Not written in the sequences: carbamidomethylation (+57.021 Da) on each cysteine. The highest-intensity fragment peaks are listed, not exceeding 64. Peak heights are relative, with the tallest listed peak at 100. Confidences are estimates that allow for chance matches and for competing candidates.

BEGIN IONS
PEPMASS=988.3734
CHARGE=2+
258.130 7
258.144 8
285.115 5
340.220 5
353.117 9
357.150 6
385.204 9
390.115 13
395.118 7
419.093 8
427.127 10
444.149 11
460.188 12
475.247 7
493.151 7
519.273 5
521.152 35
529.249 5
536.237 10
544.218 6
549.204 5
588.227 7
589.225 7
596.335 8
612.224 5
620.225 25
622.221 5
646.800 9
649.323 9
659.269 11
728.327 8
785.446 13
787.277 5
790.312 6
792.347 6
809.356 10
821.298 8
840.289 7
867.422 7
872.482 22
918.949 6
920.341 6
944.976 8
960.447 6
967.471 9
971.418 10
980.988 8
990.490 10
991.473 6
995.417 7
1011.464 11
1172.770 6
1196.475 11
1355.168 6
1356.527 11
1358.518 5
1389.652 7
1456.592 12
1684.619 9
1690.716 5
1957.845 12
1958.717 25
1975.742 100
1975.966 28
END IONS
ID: CGDGMVCSNGECIEMEK
Confidence: high
PTMs: only the fixed ones
Formula: C74H122N22O31S5
Bond coverage: 8 of 16
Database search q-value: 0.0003
Source protein: Disintegrin and metalloproteinase domain-containing protein 7 (Adam7, O35227)
Location: 609-625
Organism: Mus musculus
Precursor neutral mass: 1974.732 Da
Residues the ladder does not order: C1-G4, S8-N9, G10-E11, E14-K17
Fragment ions: [(258.144, "y2-18"), (390.115, "b4"), (460.188, "GECI internal"), (493.151, "a5"), (521.152, "b5"), (536.237, "y4"), (620.225, "b6"), (649.323, "y5"), (809.356, "y6"), (995.417, "y8"), (1196.475, "y10"), (1356.527, "y11"), (1975.742, "parent")]

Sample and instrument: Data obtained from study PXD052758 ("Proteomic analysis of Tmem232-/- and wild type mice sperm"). Sample origin: Mus musculus. Conditions of this sample: material: sperm from caudal epididymis; time: 8 weeks old; multiplexed genotypes: Tmem232 knockout and wild type. Digestion of the proteins employed trypsin. The mass spectrometer was timsTOF Pro. These are deconvoluted peaks, so an ion of higher charge, the precursor included, can appear at its 1+ m/z.